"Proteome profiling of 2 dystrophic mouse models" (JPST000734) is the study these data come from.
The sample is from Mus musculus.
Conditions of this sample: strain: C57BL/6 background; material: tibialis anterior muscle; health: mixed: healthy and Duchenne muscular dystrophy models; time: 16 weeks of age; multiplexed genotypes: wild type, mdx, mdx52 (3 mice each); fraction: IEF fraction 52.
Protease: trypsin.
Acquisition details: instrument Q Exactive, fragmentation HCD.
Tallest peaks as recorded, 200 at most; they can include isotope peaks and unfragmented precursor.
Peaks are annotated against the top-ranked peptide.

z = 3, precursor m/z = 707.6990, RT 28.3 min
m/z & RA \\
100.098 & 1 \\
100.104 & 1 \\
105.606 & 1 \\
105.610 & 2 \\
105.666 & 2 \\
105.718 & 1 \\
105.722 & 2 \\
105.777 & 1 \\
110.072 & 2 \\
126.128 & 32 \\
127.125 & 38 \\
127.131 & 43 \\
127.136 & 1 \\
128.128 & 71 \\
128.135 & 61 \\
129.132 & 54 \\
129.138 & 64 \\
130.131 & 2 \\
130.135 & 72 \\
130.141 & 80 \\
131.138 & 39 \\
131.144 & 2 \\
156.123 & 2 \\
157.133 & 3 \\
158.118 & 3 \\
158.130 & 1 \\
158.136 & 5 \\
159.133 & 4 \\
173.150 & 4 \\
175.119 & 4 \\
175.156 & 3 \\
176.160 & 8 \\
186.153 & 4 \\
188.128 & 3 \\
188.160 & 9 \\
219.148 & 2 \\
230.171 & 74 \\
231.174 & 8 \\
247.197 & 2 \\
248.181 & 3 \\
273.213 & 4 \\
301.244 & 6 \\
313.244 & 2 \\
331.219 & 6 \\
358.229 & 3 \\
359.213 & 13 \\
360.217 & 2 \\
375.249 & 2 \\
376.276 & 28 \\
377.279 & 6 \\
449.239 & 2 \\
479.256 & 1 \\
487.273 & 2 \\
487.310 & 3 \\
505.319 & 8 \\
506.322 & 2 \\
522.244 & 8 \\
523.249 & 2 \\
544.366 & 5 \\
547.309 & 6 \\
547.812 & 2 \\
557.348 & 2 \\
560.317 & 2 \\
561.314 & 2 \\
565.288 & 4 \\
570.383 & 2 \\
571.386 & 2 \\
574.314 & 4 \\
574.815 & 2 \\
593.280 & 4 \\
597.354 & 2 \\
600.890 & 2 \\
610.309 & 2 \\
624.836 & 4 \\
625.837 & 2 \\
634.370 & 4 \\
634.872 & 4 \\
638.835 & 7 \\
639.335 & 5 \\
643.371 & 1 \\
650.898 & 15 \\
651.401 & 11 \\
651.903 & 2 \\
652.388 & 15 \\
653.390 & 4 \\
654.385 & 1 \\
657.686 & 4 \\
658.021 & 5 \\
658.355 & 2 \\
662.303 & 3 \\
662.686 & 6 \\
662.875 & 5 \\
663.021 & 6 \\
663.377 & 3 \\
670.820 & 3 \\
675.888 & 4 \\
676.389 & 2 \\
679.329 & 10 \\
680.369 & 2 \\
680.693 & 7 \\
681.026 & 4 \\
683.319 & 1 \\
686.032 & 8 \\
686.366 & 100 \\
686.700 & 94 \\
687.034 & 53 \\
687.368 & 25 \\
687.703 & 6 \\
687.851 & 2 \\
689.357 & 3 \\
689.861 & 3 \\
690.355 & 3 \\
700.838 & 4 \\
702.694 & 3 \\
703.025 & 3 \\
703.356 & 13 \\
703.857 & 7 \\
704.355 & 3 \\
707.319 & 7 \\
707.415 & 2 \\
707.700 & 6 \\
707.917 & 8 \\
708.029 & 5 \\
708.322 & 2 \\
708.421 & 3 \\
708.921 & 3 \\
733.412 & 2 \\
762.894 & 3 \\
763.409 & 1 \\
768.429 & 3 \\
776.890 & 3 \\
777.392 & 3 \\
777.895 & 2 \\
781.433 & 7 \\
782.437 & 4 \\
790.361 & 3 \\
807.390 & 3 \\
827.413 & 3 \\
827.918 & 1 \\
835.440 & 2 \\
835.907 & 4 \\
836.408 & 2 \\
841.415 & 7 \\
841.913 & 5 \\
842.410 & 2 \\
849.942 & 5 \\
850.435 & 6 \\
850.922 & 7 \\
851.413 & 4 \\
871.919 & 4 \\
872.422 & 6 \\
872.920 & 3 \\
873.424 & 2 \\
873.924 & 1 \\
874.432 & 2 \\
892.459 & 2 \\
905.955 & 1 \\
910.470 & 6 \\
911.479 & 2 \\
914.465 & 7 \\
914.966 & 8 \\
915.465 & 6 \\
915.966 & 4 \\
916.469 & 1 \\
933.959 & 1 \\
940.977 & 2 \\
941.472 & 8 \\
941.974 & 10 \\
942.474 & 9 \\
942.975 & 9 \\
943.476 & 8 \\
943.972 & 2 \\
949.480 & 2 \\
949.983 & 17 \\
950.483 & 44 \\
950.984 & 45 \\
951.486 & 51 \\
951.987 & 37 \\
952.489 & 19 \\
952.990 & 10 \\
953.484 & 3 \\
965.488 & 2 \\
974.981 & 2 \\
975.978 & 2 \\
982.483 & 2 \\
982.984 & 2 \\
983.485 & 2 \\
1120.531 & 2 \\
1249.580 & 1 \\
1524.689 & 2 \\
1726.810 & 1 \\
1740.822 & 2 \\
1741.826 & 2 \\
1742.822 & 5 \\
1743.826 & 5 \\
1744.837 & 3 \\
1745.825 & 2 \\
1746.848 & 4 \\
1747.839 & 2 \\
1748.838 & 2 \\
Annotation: 376.28 (y1 +K[TMT6plex]) | 505.32 (y2 +E) | 652.39 (y3 +F) | 781.43 (y4 +E) | 910.47 (y5 +E) | 634.37 (y6++ +K[TMT6plex]) | 359.21 (b1 +[TMT6plex]-E) | 522.24 (b2 +M[Dioxidation]) | 593.28 (b3 +A) | 487.31 (y2-H2O) | 892.46 (y5-H2O) | 790.36 (b5-CH4SO) | 331.22 (a1) | 565.29 (a3) | 686.37 (precursor-CH4SO+++) | 707.70 (precursor+++) | 230.17 (tag ion) | 126.13 (reporter ion) | 127.13 (reporter ion) | 127.13 (reporter ion) | 127.14 (reporter ion) | 128.13 (reporter ion) | 128.14 (reporter ion) | 129.13 (reporter ion) | 129.14 (reporter ion) | 130.13 (reporter ion) | 130.14 (reporter ion) | 130.14 (reporter ion) | 131.14 (reporter ion) | 131.14 (reporter ion) | 231.17 (tag ion 13C) | 360.22 (b1 13C) | 377.28 (y1 13C) | 506.32 (y2 13C) | 523.25 (b2 13C) | 634.87 (y6++ 13C) | 653.39 (y3 13C) | 686.70 (precursor-CH4SO+++ 13C) | 687.03 (precursor-CH4SO+++ 13C2) | 687.37 (precursor-CH4SO+++ 13C3) | 708.03 (precursor+++ 13C) | 782.44 (y4 13C) | 911.48 (y5 13C)
First choice: [TMT6plex]-EM[Dioxidation]ANM[Oxidation]K[TMT6plex]EEFEK[TMT6plex] (very likely, 90%)
Calculated mass: 2120.0738 Da
Precursor error: +0.6 ppm
Matched intensity: 58%
Bonds covered: 9 of 10
Taxon: Mus musculus
Neutral mass: 2120.075 Da
Order taken from the database: N4-M5